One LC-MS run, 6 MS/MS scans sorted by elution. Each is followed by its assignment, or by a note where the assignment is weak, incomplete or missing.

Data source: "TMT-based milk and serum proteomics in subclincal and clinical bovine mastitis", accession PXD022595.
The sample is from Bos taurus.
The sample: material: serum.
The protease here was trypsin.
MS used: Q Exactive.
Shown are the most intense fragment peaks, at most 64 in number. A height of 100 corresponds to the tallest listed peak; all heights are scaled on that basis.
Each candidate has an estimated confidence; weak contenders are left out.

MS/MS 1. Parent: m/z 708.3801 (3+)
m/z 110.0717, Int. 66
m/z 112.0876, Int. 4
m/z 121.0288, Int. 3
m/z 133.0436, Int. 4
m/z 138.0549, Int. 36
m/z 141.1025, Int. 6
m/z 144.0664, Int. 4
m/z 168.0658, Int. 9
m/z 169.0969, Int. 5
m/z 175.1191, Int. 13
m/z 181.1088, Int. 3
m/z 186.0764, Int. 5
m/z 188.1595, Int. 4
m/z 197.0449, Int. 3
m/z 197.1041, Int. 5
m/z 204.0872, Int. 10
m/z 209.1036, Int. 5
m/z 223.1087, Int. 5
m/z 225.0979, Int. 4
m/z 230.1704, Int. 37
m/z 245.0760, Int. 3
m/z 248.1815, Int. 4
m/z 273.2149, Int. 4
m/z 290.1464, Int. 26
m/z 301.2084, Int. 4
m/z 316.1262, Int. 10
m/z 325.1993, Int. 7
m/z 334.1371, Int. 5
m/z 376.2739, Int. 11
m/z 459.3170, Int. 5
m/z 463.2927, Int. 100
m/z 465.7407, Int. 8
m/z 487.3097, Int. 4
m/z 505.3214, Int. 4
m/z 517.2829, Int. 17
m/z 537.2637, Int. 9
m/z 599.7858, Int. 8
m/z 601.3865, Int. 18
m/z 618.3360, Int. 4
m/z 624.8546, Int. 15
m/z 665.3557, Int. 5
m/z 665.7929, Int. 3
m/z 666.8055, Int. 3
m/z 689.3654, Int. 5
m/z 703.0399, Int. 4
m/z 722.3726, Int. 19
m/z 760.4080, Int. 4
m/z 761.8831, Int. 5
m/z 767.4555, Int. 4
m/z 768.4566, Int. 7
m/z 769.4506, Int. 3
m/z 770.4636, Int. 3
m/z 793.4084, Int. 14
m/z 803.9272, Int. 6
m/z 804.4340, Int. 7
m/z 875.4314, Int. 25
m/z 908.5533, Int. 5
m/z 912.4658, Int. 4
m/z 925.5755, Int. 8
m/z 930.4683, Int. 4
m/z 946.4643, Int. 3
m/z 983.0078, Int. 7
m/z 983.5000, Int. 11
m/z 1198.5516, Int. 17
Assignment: (+229.16)-ATDTAADAHDPARPGAK(+229.16) (prob. 0.99)
Chemical formula: C84[13C]8H149N25[15N]2O30
Calculated mass: 2122.1173 Da
Matched intensity: 60%
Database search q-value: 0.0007
Protein: Alpha-2-macroglobulin (A2M, Q7SIH1)
Taxon: Bos taurus
Peptide ends: one end was not made by the enzyme
Assignments:
m/z 110.0717, Int. 66 H immonium
m/z 112.0876, Int. 4 R-NH3 immonium
m/z 121.0288, Int. 3 none
m/z 133.0436, Int. 4 none
m/z 138.0549, Int. 36 none
m/z 141.1025, Int. 6 internal PA-CO
m/z 144.0664, Int. 4 none
m/z 168.0658, Int. 9 none
m/z 169.0969, Int. 5 internal PA
m/z 175.1191, Int. 13 none
m/z 181.1088, Int. 3 internal AH-CO
m/z 186.0764, Int. 5 none
m/z 188.1595, Int. 4 none
m/z 197.0449, Int. 3 none
m/z 197.1041, Int. 5 none
m/z 204.0872, Int. 10 none
m/z 209.1036, Int. 5 internal AH
m/z 223.1087, Int. 5 none
m/z 225.0979, Int. 4 none
m/z 230.1704, Int. 37 intact tag
m/z 245.0760, Int. 3 none
m/z 248.1815, Int. 4 none
m/z 273.2149, Int. 4 a1
m/z 290.1464, Int. 26 none
m/z 301.2084, Int. 4 b1
m/z 316.1262, Int. 10 none
m/z 325.1993, Int. 7 internal PAR
m/z 334.1371, Int. 5 none
m/z 376.2739, Int. 11 y1
m/z 459.3170, Int. 5 none
m/z 463.2927, Int. 100 y7²⁺
m/z 465.7407, Int. 8 none
m/z 487.3097, Int. 4 y3-NH3
m/z 505.3214, Int. 4 none
m/z 517.2829, Int. 17 b3
m/z 537.2637, Int. 9 none
m/z 599.7858, Int. 8 b10²⁺
m/z 601.3865, Int. 18 y4
m/z 618.3360, Int. 4 b4
m/z 624.8546, Int. 15 y10²⁺
m/z 665.3557, Int. 5 none
m/z 665.7929, Int. 3 none
m/z 666.8055, Int. 3 none
m/z 689.3654, Int. 5 b5
m/z 703.0399, Int. 4 none
m/z 722.3726, Int. 19 none
m/z 760.4080, Int. 4 b6
m/z 761.8831, Int. 5 b13²⁺
m/z 767.4555, Int. 4 none
m/z 768.4566, Int. 7 none
m/z 769.4506, Int. 3 none
m/z 770.4636, Int. 3 none
m/z 793.4084, Int. 14 none
m/z 803.9272, Int. 6 y14²⁺
m/z 804.4340, Int. 7 y14²⁺ 13C
m/z 875.4314, Int. 25 b7
m/z 908.5533, Int. 5 y7-NH3
m/z 912.4658, Int. 4 none
m/z 925.5755, Int. 8 y7
m/z 930.4683, Int. 4 none
m/z 946.4643, Int. 3 b8
m/z 983.0078, Int. 7 none
m/z 983.5000, Int. 11 none
m/z 1198.5516, Int. 17 b10

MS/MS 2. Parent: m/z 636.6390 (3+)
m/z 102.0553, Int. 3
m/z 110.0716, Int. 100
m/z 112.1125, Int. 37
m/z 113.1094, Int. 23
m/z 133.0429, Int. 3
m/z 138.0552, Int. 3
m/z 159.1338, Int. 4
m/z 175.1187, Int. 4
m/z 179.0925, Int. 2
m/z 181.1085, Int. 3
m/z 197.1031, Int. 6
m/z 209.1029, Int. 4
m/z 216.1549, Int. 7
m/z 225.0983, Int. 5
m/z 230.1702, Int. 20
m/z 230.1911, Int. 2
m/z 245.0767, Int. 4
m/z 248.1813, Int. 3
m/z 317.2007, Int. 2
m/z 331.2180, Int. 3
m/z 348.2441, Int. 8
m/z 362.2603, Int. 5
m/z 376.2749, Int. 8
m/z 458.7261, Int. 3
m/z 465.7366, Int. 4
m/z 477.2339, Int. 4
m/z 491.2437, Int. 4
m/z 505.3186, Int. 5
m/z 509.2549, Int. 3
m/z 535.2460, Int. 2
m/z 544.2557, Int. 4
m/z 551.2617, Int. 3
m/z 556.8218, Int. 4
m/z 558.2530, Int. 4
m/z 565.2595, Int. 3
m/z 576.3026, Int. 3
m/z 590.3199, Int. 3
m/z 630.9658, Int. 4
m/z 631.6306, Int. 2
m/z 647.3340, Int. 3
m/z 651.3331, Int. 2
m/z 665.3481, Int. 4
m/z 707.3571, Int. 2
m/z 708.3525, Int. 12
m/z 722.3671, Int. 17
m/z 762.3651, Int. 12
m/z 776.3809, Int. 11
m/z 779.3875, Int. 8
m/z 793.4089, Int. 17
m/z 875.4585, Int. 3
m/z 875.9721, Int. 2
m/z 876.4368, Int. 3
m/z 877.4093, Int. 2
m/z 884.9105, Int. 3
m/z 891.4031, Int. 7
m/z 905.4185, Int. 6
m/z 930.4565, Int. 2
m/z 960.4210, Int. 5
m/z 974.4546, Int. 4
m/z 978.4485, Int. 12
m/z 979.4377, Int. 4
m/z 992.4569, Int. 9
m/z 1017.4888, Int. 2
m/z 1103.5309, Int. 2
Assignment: (+229.16)-TC(+57.02)VGDESHAGC(+57.02)EK(+229.16) (prob. 0.75)
Assignments:
m/z 102.0553, Int. 3 E immonium
m/z 110.0716, Int. 100 H immonium
m/z 112.1125, Int. 37 none
m/z 113.1094, Int. 23 none
m/z 133.0429, Int. 3 C(cam) immonium
m/z 138.0552, Int. 3 none
m/z 159.1338, Int. 4 none
m/z 175.1187, Int. 4 none
m/z 179.0925, Int. 2 none
m/z 181.1085, Int. 3 internal HA-CO
m/z 197.1031, Int. 6 internal SH-CO
m/z 209.1029, Int. 4 internal HA
m/z 216.1549, Int. 7 none
m/z 225.0983, Int. 5 internal SH
m/z 230.1702, Int. 20 intact tag
m/z 230.1911, Int. 2 none
m/z 245.0767, Int. 4 internal DE
m/z 248.1813, Int. 3 none
m/z 317.2007, Int. 2 none
m/z 331.2180, Int. 3 b1
m/z 348.2441, Int. 8 none
m/z 362.2603, Int. 5 none
m/z 376.2749, Int. 8 y1
m/z 458.7261, Int. 3 none
m/z 465.7366, Int. 4 y6²⁺
m/z 477.2339, Int. 4 none
m/z 491.2437, Int. 4 b2
m/z 505.3186, Int. 5 y2
m/z 509.2549, Int. 3 y7²⁺
m/z 535.2460, Int. 2 none
m/z 544.2557, Int. 4 none
m/z 551.2617, Int. 3 none
m/z 556.8218, Int. 4 none
m/z 558.2530, Int. 4 b8²⁺
m/z 565.2595, Int. 3 y8-NH3²⁺
m/z 576.3026, Int. 3 none
m/z 590.3199, Int. 3 b3
m/z 630.9658, Int. 4 prec-NH3³⁺
m/z 631.6306, Int. 2 none
m/z 647.3340, Int. 3 b4
m/z 651.3331, Int. 2 none
m/z 665.3481, Int. 4 y3
m/z 707.3571, Int. 2 none
m/z 708.3525, Int. 12 none
m/z 722.3671, Int. 17 y4
m/z 762.3651, Int. 12 b5
m/z 776.3809, Int. 11 y5-NH3
m/z 779.3875, Int. 8 none
m/z 793.4089, Int. 17 y5
m/z 875.4585, Int. 3 none
m/z 875.9721, Int. 2 none
m/z 876.4368, Int. 3 none
m/z 877.4093, Int. 2 none
m/z 884.9105, Int. 3 none
m/z 891.4031, Int. 7 b6
m/z 905.4185, Int. 6 none
m/z 930.4565, Int. 2 y6
m/z 960.4210, Int. 5 b7-H2O
m/z 974.4546, Int. 4 none
m/z 978.4485, Int. 12 b7
m/z 979.4377, Int. 4 none
m/z 992.4569, Int. 9 none
m/z 1017.4888, Int. 2 y7
m/z 1103.5309, Int. 2 none

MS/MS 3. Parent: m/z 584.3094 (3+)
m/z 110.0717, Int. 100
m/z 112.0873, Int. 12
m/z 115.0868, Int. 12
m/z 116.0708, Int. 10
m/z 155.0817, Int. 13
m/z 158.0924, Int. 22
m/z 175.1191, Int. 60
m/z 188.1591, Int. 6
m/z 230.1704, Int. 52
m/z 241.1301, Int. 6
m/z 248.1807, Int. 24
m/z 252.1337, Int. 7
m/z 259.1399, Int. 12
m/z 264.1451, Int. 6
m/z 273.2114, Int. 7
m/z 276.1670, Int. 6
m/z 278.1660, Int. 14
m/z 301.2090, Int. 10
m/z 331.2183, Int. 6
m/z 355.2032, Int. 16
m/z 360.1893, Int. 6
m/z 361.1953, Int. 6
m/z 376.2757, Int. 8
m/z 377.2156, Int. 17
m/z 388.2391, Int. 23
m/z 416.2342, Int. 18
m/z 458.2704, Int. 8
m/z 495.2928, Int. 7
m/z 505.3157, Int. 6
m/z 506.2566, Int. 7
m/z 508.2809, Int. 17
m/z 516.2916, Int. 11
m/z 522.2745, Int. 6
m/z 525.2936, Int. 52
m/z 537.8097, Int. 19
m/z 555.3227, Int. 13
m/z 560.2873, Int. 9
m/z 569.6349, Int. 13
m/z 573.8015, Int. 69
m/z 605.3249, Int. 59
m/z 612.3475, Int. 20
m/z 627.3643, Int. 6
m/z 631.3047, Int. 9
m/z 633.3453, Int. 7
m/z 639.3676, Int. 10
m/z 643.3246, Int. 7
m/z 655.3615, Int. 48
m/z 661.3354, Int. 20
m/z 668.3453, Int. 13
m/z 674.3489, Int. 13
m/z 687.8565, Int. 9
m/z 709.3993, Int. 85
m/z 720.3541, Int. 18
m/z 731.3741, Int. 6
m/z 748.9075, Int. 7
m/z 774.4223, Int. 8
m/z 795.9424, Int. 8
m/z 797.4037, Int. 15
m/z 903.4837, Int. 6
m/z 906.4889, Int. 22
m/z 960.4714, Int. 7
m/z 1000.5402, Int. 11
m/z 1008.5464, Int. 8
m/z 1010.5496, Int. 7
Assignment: (+229.16)-ADGSTITRN(+0.98)VETTR (prob. 0.99)
Chemical formula: C68[13C]4H124N21[15N]O28
Calculated mass: 1749.9060 Da
Matched intensity: 43%
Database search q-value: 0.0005
Assignments:
m/z 110.0717, Int. 100 none
m/z 112.0873, Int. 12 R-NH3 immonium
m/z 115.0868, Int. 12 none
m/z 116.0708, Int. 10 none
m/z 155.0817, Int. 13 none
m/z 158.0924, Int. 22 y1-NH3
m/z 175.1191, Int. 60 y1
m/z 188.1591, Int. 6 none
m/z 230.1704, Int. 52 intact tag
m/z 241.1301, Int. 6 none
m/z 248.1807, Int. 24 none
m/z 252.1337, Int. 7 none
m/z 259.1399, Int. 12 y2-NH3
m/z 264.1451, Int. 6 none
m/z 273.2114, Int. 7 a1
m/z 276.1670, Int. 6 y2
m/z 278.1660, Int. 14 none
m/z 301.2090, Int. 10 b1
m/z 331.2183, Int. 6 none
m/z 355.2032, Int. 16 none
m/z 360.1893, Int. 6 y3-NH3
m/z 361.1953, Int. 6 none
m/z 376.2757, Int. 8 none
m/z 377.2156, Int. 17 y3
m/z 388.2391, Int. 23 a2
m/z 416.2342, Int. 18 b2
m/z 458.2704, Int. 8 none
m/z 495.2928, Int. 7 none
m/z 505.3157, Int. 6 none
m/z 506.2566, Int. 7 y4
m/z 508.2809, Int. 17 none
m/z 516.2916, Int. 11 b8²⁺
m/z 522.2745, Int. 6 none
m/z 525.2936, Int. 52 none
m/z 537.8097, Int. 19 none
m/z 555.3227, Int. 13 none
m/z 560.2873, Int. 9 b4
m/z 569.6349, Int. 13 none
m/z 573.8015, Int. 69 b9²⁺
m/z 605.3249, Int. 59 y5
m/z 612.3475, Int. 20 none
m/z 627.3643, Int. 6 none
m/z 631.3047, Int. 9 none
m/z 633.3453, Int. 7 a5
m/z 639.3676, Int. 10 none
m/z 643.3246, Int. 7 b5-H2O
m/z 655.3615, Int. 48 none
m/z 661.3354, Int. 20 b5
m/z 668.3453, Int. 13 y12²⁺
m/z 674.3489, Int. 13 none
m/z 687.8565, Int. 9 b11²⁺
m/z 709.3993, Int. 85 none
m/z 720.3541, Int. 18 y6
m/z 731.3741, Int. 6 none
m/z 748.9075, Int. 7 none
m/z 774.4223, Int. 8 b6
m/z 795.9424, Int. 8 none
m/z 797.4037, Int. 15 none
m/z 903.4837, Int. 6 none
m/z 906.4889, Int. 22 none
m/z 960.4714, Int. 7 y8-NH3
m/z 1000.5402, Int. 11 none
m/z 1008.5464, Int. 8 none
m/z 1010.5496, Int. 7 none

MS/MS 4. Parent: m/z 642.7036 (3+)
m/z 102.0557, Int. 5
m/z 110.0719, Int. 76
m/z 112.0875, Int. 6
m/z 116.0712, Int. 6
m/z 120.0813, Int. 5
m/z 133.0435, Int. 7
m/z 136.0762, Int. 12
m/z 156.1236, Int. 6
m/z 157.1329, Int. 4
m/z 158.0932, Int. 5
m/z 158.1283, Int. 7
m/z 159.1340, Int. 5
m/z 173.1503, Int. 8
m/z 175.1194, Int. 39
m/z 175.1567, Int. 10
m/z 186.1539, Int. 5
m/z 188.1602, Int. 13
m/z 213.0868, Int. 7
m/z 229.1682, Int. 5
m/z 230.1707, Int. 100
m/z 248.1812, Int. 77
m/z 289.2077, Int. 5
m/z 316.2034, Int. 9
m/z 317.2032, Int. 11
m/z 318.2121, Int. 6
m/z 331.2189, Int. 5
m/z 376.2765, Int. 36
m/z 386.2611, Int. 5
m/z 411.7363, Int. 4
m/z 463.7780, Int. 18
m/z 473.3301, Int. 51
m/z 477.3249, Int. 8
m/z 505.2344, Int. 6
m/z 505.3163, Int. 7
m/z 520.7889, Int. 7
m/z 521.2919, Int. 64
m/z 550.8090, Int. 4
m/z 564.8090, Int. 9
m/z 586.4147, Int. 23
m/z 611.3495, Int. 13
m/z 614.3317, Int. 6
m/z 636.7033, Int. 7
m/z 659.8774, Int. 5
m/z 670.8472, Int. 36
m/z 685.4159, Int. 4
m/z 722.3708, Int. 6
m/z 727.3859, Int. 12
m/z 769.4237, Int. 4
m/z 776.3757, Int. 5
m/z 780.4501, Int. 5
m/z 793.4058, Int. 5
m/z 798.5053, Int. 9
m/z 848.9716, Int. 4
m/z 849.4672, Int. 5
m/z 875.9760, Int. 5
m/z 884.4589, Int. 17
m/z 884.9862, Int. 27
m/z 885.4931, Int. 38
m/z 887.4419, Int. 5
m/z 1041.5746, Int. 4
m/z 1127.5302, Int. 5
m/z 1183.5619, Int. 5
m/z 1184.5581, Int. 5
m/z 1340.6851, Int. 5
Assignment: (+229.16)-SHK(+229.16)DDSPDLPK(+229.16) (prob. 0.99)
Chemical formula: C76[13C]12H143N18[15N]3O26
Calculated mass: 1925.0827 Da
Matched intensity: 49%
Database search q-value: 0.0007
Protein: Albumin (ALB, P02769)
Taxon: Bos taurus
Peptide ends: one end was not made by the enzyme
Assignments:
m/z 102.0557, Int. 5 none
m/z 110.0719, Int. 76 H immonium
m/z 112.0875, Int. 6 none
m/z 116.0712, Int. 6 none
m/z 120.0813, Int. 5 none
m/z 133.0435, Int. 7 none
m/z 136.0762, Int. 12 none
m/z 156.1236, Int. 6 none
m/z 157.1329, Int. 4 none
m/z 158.0932, Int. 5 none
m/z 158.1283, Int. 7 none
m/z 159.1340, Int. 5 none
m/z 173.1503, Int. 8 none
m/z 175.1194, Int. 39 none
m/z 175.1567, Int. 10 none
m/z 186.1539, Int. 5 none
m/z 188.1602, Int. 13 none
m/z 213.0868, Int. 7 none
m/z 229.1682, Int. 5 none
m/z 230.1707, Int. 100 intact tag
m/z 248.1812, Int. 77 none
m/z 289.2077, Int. 5 a1
m/z 316.2034, Int. 9 none
m/z 317.2032, Int. 11 b1
m/z 318.2121, Int. 6 none
m/z 331.2189, Int. 5 none
m/z 376.2765, Int. 36 y1
m/z 386.2611, Int. 5 none
m/z 411.7363, Int. 4 none
m/z 463.7780, Int. 18 b4²⁺
m/z 473.3301, Int. 51 y2
m/z 477.3249, Int. 8 none
m/z 505.2344, Int. 6 none
m/z 505.3163, Int. 7 none
m/z 520.7889, Int. 7 none
m/z 521.2919, Int. 64 b5²⁺
m/z 550.8090, Int. 4 none
m/z 564.8090, Int. 9 b6²⁺
m/z 586.4147, Int. 23 y3
m/z 611.3495, Int. 13 none
m/z 614.3317, Int. 6 none
m/z 636.7033, Int. 7 prec-H2O³⁺
m/z 659.8774, Int. 5 none
m/z 670.8472, Int. 36 b8²⁺
m/z 685.4159, Int. 4 none
m/z 722.3708, Int. 6 none
m/z 727.3859, Int. 12 b9²⁺
m/z 769.4237, Int. 4 none
m/z 776.3757, Int. 5 none
m/z 780.4501, Int. 5 none
m/z 793.4058, Int. 5 none
m/z 798.5053, Int. 9 none
m/z 848.9716, Int. 4 none
m/z 849.4672, Int. 5 none
m/z 875.9760, Int. 5 none
m/z 884.4589, Int. 17 none
m/z 884.9862, Int. 27 none
m/z 885.4931, Int. 38 none
m/z 887.4419, Int. 5 none
m/z 1041.5746, Int. 4 b5
m/z 1127.5302, Int. 5 none
m/z 1183.5619, Int. 5 none
m/z 1184.5581, Int. 5 none
m/z 1340.6851, Int. 5 b8

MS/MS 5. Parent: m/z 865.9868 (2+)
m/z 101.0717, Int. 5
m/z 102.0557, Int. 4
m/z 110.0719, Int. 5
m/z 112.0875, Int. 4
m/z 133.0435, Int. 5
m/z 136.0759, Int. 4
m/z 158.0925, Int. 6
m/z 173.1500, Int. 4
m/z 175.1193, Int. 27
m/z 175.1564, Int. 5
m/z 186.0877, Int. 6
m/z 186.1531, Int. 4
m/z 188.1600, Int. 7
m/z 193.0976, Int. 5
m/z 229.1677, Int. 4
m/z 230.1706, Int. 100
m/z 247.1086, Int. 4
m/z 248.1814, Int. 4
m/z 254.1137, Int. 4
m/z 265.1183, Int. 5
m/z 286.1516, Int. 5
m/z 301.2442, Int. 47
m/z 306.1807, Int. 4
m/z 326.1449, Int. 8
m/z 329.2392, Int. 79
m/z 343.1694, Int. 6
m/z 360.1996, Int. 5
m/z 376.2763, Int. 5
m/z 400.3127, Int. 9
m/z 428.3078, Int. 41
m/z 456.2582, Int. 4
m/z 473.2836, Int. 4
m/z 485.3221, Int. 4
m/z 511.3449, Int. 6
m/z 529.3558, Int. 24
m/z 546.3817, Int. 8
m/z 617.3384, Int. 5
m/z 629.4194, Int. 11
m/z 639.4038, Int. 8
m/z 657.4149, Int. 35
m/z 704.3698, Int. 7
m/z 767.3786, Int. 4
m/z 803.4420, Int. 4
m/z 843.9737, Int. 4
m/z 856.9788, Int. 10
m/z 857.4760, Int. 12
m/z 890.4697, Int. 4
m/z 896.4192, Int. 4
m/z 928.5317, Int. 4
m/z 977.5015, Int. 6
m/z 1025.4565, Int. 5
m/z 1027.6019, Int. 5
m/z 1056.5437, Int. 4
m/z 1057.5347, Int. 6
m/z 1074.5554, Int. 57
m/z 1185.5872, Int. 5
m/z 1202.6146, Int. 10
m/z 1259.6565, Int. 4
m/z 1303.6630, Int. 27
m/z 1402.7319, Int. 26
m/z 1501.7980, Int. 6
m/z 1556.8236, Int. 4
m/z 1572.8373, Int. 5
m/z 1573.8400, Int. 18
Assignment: no reliable match

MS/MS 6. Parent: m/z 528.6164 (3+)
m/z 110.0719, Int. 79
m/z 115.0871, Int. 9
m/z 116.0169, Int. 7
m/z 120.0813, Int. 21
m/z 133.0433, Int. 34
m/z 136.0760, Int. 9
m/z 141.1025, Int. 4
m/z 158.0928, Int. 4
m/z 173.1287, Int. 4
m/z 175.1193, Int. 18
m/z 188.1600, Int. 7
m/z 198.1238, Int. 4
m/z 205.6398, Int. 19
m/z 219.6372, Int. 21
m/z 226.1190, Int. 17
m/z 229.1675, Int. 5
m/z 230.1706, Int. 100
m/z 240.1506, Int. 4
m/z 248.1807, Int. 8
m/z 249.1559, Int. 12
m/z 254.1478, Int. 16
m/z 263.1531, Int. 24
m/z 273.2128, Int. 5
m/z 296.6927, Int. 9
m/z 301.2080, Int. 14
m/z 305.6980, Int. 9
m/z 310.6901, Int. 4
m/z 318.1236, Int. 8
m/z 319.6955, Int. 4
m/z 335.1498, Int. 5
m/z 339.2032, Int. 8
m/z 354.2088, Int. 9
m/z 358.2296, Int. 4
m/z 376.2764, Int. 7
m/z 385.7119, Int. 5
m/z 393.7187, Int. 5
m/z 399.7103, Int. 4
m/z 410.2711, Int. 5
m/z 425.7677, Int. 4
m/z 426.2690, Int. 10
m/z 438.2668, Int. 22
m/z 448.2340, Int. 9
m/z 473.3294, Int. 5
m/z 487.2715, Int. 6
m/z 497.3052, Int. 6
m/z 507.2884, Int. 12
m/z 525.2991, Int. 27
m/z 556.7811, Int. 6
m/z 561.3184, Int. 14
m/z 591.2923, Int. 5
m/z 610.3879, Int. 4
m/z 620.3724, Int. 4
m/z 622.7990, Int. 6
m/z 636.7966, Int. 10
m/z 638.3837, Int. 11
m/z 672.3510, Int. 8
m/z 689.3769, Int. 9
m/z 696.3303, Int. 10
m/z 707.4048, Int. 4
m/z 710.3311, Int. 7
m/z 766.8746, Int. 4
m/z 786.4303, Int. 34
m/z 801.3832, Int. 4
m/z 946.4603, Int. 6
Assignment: (+229.16)-AHSLC(+57.02)PQLLC(+57.02)R (prob. 0.99)
Chemical formula: C64[13C]4H115N20[15N]O18S2
Calculated mass: 1582.8275 Da
Matched intensity: 70%
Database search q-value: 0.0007
Protein: Apolipoprotein C-IV (APOC4, Q3SYR5)
Taxon: Bos taurus
Assignments:
m/z 110.0719, Int. 79 H immonium
m/z 115.0871, Int. 9 none
m/z 116.0169, Int. 7 none
m/z 120.0813, Int. 21 none
m/z 133.0433, Int. 34 C(cam) immonium
m/z 136.0760, Int. 9 none
m/z 141.1025, Int. 4 none
m/z 158.0928, Int. 4 y1-NH3
m/z 173.1287, Int. 4 none
m/z 175.1193, Int. 18 y1
m/z 188.1600, Int. 7 none
m/z 198.1238, Int. 4 internal PQ-CO
m/z 205.6398, Int. 19 none
m/z 219.6372, Int. 21 b2²⁺
m/z 226.1190, Int. 17 internal PQ
m/z 229.1675, Int. 5 none
m/z 230.1706, Int. 100 intact tag
m/z 240.1506, Int. 4 none
m/z 248.1807, Int. 8 none
m/z 249.1559, Int. 12 none
m/z 254.1478, Int. 16 b3-H2O²⁺
m/z 263.1531, Int. 24 b3²⁺
m/z 273.2128, Int. 5 a1
m/z 296.6927, Int. 9 none
m/z 301.2080, Int. 14 b1
m/z 305.6980, Int. 9 none
m/z 310.6901, Int. 4 b4-H2O²⁺
m/z 318.1236, Int. 8 y2-NH3
m/z 319.6955, Int. 4 b4²⁺
m/z 335.1498, Int. 5 y2
m/z 339.2032, Int. 8 internal PQL
m/z 354.2088, Int. 9 none
m/z 358.2296, Int. 4 none
m/z 376.2764, Int. 7 none
m/z 385.7119, Int. 5 none
m/z 393.7187, Int. 5 y6²⁺
m/z 399.7103, Int. 4 b5²⁺
m/z 410.2711, Int. 5 a2
m/z 425.7677, Int. 4 none
m/z 426.2690, Int. 10 none
m/z 438.2668, Int. 22 b2
m/z 448.2340, Int. 9 y3
m/z 473.3294, Int. 5 none
m/z 487.2715, Int. 6 none
m/z 497.3052, Int. 6 a3
m/z 507.2884, Int. 12 b3-H2O
m/z 525.2991, Int. 27 b3
m/z 556.7811, Int. 6 none
m/z 561.3184, Int. 14 y4
m/z 591.2923, Int. 5 none
m/z 610.3879, Int. 4 a4
m/z 620.3724, Int. 4 b4-H2O
m/z 622.7990, Int. 6 none
m/z 636.7966, Int. 10 none
m/z 638.3837, Int. 11 b4
m/z 672.3510, Int. 8 y5-NH3
m/z 689.3769, Int. 9 y5
m/z 696.3303, Int. 10 none
m/z 707.4048, Int. 4 none
m/z 710.3311, Int. 7 none
m/z 766.8746, Int. 4 none
m/z 786.4303, Int. 34 y6
m/z 801.3832, Int. 4 none
m/z 946.4603, Int. 6 y7